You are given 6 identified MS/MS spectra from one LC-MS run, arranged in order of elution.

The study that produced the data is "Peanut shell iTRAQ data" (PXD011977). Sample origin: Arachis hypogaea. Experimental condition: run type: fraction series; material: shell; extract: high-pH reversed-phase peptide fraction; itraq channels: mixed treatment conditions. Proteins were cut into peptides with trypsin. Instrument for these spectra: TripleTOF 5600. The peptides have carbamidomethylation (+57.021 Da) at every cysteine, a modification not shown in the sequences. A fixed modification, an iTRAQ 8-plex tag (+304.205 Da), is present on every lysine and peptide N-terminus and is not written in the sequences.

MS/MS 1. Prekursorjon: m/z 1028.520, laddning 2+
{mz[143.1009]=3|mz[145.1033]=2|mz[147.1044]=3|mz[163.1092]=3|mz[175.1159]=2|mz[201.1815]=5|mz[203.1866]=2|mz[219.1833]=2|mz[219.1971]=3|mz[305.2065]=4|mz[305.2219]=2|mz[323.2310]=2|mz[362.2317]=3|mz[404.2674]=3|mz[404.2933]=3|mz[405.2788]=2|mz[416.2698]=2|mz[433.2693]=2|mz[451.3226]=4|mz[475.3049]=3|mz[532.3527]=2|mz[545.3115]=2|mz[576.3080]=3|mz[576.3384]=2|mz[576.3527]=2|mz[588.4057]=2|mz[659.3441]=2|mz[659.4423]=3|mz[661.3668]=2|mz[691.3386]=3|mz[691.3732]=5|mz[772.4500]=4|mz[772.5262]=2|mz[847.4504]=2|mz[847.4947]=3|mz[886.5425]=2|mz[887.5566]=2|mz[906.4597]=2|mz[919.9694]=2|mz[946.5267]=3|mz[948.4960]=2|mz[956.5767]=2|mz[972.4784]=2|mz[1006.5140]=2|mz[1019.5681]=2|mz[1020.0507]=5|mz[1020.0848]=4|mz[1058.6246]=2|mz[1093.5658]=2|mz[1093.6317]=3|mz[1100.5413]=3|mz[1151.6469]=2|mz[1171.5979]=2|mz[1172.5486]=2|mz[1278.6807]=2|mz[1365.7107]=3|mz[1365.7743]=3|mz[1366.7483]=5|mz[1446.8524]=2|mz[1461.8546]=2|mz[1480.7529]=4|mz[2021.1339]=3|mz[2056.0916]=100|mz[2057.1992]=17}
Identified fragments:
ion	m/z
y1	175.1159
b1	404.2933
y3	416.2698
y4	545.3115
b3	576.3384
y5	659.3441
b4	691.3732
y6	772.4500
b6	906.4597
y8	956.5767
precursor-NH3++	1020.0507
y9	1093.6317
b8	1100.5413
b9	1171.5979
y11	1278.6807
y12	1365.7107
y13	1480.7529
precursor	2056.0916
Likeliest peptide: VGDDSQGHAILNELQR, 90%
Theoretical neutral mass: 2055.0652 Da
Bond coverage: 13 of 15

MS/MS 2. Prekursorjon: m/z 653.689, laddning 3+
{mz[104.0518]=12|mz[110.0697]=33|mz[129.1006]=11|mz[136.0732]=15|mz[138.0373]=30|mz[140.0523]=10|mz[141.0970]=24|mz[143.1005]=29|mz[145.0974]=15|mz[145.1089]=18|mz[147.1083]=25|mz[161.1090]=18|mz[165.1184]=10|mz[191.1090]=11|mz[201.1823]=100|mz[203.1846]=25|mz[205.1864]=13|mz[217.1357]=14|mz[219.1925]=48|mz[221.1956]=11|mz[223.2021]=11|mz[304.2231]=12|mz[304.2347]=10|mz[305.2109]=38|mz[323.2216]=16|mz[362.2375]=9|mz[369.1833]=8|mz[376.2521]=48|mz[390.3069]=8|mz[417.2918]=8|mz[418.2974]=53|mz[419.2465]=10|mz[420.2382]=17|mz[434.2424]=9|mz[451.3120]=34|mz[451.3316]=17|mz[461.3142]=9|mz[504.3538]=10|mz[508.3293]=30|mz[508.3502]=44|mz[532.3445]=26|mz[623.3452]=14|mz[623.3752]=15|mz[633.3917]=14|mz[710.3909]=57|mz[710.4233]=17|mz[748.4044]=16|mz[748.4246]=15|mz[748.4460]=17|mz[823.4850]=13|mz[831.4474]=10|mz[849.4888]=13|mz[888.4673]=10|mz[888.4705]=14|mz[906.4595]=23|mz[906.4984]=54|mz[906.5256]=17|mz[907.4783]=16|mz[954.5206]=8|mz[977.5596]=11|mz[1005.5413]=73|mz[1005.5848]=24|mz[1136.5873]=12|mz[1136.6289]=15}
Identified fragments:
ion	m/z
imm(M)	104.0518
tag ion	305.2109
a1	390.3069
b1	418.2974
y1	451.3120
a2	504.3538
b2	532.3445
y3	623.3752
b3	633.3917
y4	710.3909
b4	748.4044
y5	823.4850
b5-H2O	831.4474
b6-H2O	888.4705
b6	906.4984
y6	954.5206
a7	977.5596
b7	1005.5413
b8	1136.5873
Likeliest peptide: LNTDTGVMLSDGK, 99%
Theoretical neutral mass: 1958.0604 Da
Bond coverage: 10 of 12
Source protein: Alcohol dehydrogenase 1 (Ahy_B08g094338, A0A444Y8L6)

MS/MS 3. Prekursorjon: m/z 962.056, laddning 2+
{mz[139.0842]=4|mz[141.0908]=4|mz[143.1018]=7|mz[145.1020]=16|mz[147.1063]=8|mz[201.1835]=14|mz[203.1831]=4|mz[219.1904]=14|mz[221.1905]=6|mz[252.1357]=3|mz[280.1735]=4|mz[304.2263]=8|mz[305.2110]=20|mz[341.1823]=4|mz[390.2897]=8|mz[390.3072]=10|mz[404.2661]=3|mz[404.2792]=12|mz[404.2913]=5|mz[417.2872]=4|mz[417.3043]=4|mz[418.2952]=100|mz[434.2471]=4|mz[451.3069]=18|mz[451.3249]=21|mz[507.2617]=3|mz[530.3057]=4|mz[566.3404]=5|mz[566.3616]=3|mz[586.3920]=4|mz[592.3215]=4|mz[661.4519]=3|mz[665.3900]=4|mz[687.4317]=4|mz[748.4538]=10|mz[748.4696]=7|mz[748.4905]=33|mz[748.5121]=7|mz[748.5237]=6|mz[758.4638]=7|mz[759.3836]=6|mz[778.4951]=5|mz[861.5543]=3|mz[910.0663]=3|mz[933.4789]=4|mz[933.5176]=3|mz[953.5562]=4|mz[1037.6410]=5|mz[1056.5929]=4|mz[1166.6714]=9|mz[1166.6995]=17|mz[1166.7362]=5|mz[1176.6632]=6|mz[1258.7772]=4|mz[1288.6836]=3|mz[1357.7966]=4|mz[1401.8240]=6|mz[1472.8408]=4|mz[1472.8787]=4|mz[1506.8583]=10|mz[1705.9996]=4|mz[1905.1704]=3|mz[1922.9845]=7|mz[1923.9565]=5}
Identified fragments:
ion	m/z
tag ion	305.2110
b1	404.2792
y1	451.3249
y2	566.3404
y4	778.4951
b6	933.4789
precursor-NH3++	953.5562
b10	1357.7966
b11	1472.8408
Likeliest peptide: VTNQGELVLVDK, 90%
Theoretical neutral mass: 1922.1298 Da
Bond coverage: 5 of 11

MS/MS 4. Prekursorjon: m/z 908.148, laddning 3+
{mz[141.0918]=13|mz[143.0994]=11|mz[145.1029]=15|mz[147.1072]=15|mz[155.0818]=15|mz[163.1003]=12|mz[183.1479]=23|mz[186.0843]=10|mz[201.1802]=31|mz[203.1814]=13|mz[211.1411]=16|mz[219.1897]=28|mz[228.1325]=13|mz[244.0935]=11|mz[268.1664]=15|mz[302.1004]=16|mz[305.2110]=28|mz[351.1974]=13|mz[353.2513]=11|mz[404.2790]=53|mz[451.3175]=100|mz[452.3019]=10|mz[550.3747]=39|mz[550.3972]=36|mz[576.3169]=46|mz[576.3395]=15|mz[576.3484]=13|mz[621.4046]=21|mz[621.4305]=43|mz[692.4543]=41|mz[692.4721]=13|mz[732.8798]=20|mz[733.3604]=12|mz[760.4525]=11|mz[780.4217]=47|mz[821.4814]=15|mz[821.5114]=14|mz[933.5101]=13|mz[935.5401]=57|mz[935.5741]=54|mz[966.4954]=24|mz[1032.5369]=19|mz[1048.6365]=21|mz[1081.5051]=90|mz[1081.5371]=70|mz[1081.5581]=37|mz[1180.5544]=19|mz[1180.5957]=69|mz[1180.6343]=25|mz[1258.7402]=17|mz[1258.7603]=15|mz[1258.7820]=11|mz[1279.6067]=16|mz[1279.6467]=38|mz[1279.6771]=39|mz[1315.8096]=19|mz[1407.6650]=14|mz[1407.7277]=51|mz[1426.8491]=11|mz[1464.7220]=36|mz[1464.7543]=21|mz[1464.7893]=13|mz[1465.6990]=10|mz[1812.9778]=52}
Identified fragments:
ion	m/z
int GP	155.0818
int NE	244.0935
int GPL	268.1664
int GED	302.1004
tag ion	305.2110
b1	404.2790
y1	451.3175
y2	550.3972
b3	576.3395
y3	621.4305
y4	692.4543
b5	780.4217
y13++	821.4814
y5	821.5114
y6	935.5401
b7	966.4954
y7	1048.6365
b8	1081.5051
b9	1180.5957
y9	1258.7603
b10	1279.6467
y10	1315.8096
b11	1407.7277
y11-NH3	1426.8491
b12	1464.7220
Likeliest peptide: VGDGFGEDVVQGPLINEAAVK, 99%
Theoretical neutral mass: 2721.4799 Da
Bond coverage: 16 of 20
Source protein: Succinate-semialdehyde dehydrogenase (Ahy_A07g035935, A0A445CEU3)

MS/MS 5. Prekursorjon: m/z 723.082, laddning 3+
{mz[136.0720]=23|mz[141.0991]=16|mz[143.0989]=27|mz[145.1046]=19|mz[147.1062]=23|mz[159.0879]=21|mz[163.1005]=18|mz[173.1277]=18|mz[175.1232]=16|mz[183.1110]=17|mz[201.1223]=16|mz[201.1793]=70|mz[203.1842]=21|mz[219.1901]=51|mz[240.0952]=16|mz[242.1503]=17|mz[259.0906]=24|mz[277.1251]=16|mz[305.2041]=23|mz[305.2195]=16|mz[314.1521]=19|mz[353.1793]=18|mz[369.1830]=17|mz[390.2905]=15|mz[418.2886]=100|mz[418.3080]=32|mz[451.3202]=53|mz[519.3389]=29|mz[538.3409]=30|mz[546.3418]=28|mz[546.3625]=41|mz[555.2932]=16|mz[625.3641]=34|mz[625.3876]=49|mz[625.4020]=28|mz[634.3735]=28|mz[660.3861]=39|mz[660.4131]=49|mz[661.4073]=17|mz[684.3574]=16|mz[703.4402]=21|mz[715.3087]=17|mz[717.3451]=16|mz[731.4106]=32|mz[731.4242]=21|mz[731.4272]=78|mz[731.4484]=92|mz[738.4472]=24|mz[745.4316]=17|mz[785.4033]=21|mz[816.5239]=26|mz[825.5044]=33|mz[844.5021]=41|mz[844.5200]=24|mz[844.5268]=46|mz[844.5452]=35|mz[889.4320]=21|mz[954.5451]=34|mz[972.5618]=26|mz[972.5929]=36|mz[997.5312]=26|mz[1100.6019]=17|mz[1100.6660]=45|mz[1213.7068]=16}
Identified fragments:
ion	m/z
b1	418.2886
y1	451.3202
y2	538.3409
b2	546.3625
y3	625.3876
b3	660.3861
a4	703.4402
b4	731.4272
y11-H2O++	745.4316
a5	816.5239
y5	825.5044
b5	844.5200
y6	954.5451
b6	972.5929
b8	1213.7068
Likeliest peptide: LQNALQQLESLSSK, 99%
Theoretical neutral mass: 2166.2470 Da
Bond coverage: 11 of 13

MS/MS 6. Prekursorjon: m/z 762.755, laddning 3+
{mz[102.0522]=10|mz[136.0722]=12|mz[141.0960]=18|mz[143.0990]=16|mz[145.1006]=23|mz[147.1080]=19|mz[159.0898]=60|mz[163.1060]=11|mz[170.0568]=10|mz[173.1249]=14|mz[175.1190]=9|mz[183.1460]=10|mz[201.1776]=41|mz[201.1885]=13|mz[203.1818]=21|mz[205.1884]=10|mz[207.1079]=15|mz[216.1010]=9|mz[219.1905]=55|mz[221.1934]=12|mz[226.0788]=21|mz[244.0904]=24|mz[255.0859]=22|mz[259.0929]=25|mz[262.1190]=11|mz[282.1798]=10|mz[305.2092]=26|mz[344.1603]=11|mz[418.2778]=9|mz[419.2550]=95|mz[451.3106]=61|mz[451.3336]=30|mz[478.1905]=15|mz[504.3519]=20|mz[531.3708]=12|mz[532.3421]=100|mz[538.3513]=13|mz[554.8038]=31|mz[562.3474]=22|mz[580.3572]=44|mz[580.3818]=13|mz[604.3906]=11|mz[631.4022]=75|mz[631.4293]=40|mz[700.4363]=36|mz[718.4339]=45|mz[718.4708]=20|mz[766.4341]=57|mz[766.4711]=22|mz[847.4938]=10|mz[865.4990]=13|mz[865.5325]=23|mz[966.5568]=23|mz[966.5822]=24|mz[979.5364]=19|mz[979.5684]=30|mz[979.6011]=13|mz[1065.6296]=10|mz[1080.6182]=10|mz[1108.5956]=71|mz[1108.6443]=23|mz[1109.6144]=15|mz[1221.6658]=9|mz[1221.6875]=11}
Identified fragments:
ion	m/z
imm(W)	159.0898
int NE-H2O	226.0788
int NE	244.0904
int FN	262.1190
tag ion	305.2092
b1	419.2550
y1	451.3106
int SFNE	478.1905
a2	504.3519
b2	532.3421
y2-H2O	562.3474
y2	580.3572
b3	631.4022
b4-H2O	700.4363
b4	718.4339
y3	766.4341
b5-H2O	847.4938
b5	865.4990
y5	966.5568
b6	979.5364
y6	1065.6296
b7	1108.5956
b8	1221.6875
Likeliest peptide: NIVSFNELVSLWEK, 99%
Theoretical neutral mass: 2285.2881 Da
Bond coverage: 12 of 13